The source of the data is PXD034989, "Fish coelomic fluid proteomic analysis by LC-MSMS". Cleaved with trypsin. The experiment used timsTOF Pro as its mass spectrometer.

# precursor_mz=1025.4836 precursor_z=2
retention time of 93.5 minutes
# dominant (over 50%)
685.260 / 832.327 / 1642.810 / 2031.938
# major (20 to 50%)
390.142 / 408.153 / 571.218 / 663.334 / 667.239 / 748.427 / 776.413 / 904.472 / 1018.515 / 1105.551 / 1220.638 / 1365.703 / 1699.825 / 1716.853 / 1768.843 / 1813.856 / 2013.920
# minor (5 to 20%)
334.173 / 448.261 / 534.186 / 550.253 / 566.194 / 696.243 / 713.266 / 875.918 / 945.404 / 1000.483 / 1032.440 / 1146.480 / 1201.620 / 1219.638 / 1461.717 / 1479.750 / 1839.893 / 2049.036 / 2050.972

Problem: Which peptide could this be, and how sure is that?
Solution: YIGISELQNSLFNYGC[+57.0215]AT
Reliability: secure

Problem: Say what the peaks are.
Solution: 334.173: b3+; 390.142: y4-H2O+; 408.153: y4+; 571.218: y5+; 663.334: b6+; 667.239: y6-H2O+; 685.260: y6+; 776.413: b7+; 832.327: y7+; 904.472: b8+; 945.404: y8+; 1018.515: b9+; 1032.440: y9+; 1105.551: b10+; 1146.480: y10+; 1201.620: b11-NH3+; 1365.703: b12+; 1461.717: b13-H2O+; 1479.750: b13+; 1642.810: b14+; 1699.825: b15+

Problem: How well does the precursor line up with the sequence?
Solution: The computed m/z is 1025.4829; the error is therefore +0.6 ppm.

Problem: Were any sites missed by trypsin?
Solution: None were missed.

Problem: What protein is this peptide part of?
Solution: NTR domain-containing protein (A0A8C1SA82, Cyprinus carpio), residues 858 to 875; the same sequence is also encoded elsewhere (other genes: 1).